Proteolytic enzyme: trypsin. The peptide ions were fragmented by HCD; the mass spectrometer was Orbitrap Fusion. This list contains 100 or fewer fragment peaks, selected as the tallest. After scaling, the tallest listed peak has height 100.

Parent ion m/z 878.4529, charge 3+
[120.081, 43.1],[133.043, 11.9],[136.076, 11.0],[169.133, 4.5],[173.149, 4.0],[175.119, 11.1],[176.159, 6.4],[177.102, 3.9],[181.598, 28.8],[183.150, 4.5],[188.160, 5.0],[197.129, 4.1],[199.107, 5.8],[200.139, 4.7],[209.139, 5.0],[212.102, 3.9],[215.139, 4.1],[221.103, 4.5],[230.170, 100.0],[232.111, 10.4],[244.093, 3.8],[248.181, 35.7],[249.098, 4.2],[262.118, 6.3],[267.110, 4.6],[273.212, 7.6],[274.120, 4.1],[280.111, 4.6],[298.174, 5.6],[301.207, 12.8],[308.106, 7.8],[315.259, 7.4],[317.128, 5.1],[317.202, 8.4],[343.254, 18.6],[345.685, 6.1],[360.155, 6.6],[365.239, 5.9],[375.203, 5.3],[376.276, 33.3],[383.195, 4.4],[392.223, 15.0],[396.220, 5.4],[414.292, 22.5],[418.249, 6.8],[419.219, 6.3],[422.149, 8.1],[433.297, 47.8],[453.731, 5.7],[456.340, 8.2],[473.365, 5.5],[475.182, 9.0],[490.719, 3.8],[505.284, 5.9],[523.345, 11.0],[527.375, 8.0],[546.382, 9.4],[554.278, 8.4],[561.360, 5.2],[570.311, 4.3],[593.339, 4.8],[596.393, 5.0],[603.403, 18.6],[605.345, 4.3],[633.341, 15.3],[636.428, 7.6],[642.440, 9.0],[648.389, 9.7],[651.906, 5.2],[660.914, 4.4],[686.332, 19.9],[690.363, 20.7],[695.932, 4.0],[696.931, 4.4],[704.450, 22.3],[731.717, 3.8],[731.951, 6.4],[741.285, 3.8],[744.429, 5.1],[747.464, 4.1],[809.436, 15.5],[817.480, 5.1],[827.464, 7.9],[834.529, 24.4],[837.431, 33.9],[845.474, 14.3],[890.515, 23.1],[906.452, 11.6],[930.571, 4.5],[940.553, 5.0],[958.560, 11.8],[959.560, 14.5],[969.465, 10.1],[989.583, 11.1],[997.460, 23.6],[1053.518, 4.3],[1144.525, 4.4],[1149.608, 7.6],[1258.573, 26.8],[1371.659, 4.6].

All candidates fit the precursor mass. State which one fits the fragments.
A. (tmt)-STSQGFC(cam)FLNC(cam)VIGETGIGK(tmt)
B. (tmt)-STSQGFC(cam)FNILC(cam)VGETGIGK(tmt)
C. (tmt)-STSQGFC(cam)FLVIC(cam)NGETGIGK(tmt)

B, which is (tmt)-STSQGFC(cam)FNILC(cam)VGETGIGK(tmt).

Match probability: 99%
Explained peaks:
| m/z | ion |
|---|---|
| 120.08 | F immonium |
| 133.04 | C(cam) immonium |
| 230.17 | tag ion |
| 317.13 | C(cam)VG internal |
| 317.20 | b_1 |
| 375.20 | FNI internal |
| 376.28 | y_1 |
| 418.25 | b_2 |
| 422.15 | C(cam)FN internal |
| 433.30 | y_2 |
| 505.28 | b_3 |
| 546.38 | y_3 |
| 603.40 | y_4 |
| 605.35 | a_4 |
| 633.34 | b_4 |
| 690.36 | b_5 |
| 704.45 | y_5 |
| 809.44 | a_6 |
| 837.43 | b_6 |
| 890.52 | y_7 |
| 969.47 | a_7 |
| 989.58 | y_8 |
| 997.46 | b_7 |
| 1144.53 | b_8 |
| 1149.61 | y_9 |
| 1258.57 | b_9 |
| 1371.66 | b_10 |